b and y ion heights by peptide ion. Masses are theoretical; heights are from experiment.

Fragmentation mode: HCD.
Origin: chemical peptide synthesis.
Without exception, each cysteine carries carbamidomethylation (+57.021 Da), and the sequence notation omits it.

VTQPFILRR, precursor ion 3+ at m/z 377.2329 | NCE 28
(175.119 112) y(1) / (201.123 73) b(2) / (222.656 14) y(3)²⁺ / (279.198 8) y(4)²⁺ / (331.220 12) y(2) / (352.732 36) y(5)²⁺ /
(401.258 783) y(6)²⁺ / (444.304 24) y(3) / (465.288 298) y(7)²⁺ / (515.811 1000) y(8)²⁺ / (557.388 22) y(4) / (704.457 28) y(5) /
(801.509 113) y(6)

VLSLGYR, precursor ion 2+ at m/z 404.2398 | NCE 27
(175.119 33) y(1) / (213.160 149) b(2) / (254.648 3) y(4)²⁺ / (298.164 2) y(5)²⁺ / (300.192 23) b(3) / (338.182 11) y(2) /
(354.706 7) y(6)²⁺ / (395.204 108) y(3) / (508.288 86) y(4) / (595.320 1000) y(5) / (708.404 165) y(6)

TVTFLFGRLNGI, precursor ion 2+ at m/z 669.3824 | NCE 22
(132.102 13) y(1) / (189.123 112) y(2) / (201.123 596) b(2) / (302.171 312) b(3) / (303.166 136) y(3) / (416.250 54) y(4) /
(445.266 66) y(8)²⁺ / (449.239 176) b(4) / (461.761 31) b(8)²⁺ / (518.303 27) b(9)²⁺ / (518.801 49) y(9)²⁺ / (562.324 236) b(5) /
(569.324 420) y(10)²⁺ / (572.352 79) y(5) / (575.324 220) b(10)²⁺ / (603.835 127) b(11)²⁺ / (629.373 621) y(6) / (709.392 87) b(6) /
(766.413 16) b(7) / (776.441 1000) y(7) / (889.525 456) y(8) / (922.515 124) b(8) / (1035.599 168) b(9) / (1036.594 334) y(9) /
(1137.641 585) y(10) / (1149.641 74) b(10) / (1206.663 39) b(11)

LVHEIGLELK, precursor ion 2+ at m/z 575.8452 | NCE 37
(147.113 895) y(1) / (213.160 117) b(2) / (260.197 892) y(2) / (350.219 500) b(3) / (389.239 131) y(3) / (469.769 1000) y(8)²⁺ /
(479.261 428) b(4) / (519.303 61) y(9)²⁺ / (559.345 348) y(5) / (592.345 118) b(5) / (649.367 223) b(6) / (672.429 570) y(6) /
(762.451 142) b(7) / (801.472 567) y(7) / (891.493 131) b(8) / (938.531 344) y(8) / (1037.599 34) y(9)

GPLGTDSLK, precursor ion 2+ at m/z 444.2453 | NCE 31
(147.113 418) y(1) / (155.081 719) b(2) / (260.197 104) y(2) / (268.166 78) b(3) / (325.187 41) b(4) / (347.229 119) y(3) /
(415.735 308) y(8)²⁺ / (462.256 41) y(4) / (563.304 114) y(5) / (620.325 1000) y(6) / (733.409 693) y(7)

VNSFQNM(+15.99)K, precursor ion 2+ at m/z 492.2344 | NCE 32
(147.113 626) y(1) / (214.119 678) b(2) / (294.148 157) y(2) / (301.151 148) b(3) / (408.191 242) y(3) / (442.700 204) y(7)²⁺ /
(536.250 247) y(4) / (683.318 469) y(5) / (770.350 1000) y(6) / (884.393 675) y(7)

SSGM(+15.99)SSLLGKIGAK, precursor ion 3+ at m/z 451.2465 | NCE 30
(147.113 407) y(1) / (175.071 442) b(2) / (218.150 35) y(2) / (232.093 50) b(3) / (275.171 241) y(3) / (287.190 56) y(6)²⁺ /
(343.732 137) y(7)²⁺ / (379.128 51) b(4) / (388.255 288) y(4) / (400.274 116) y(8)²⁺ / (487.306 336) y(10)²⁺ / (516.350 50) y(5) /
(560.823 190) y(11)²⁺ / (573.372 1000) y(6) / (589.334 576) y(12)²⁺ / (632.850 194) y(13)²⁺ / (686.456 726) y(7) / (799.540 257) y(8) /
(886.572 175) y(9) / (973.604 388) y(10)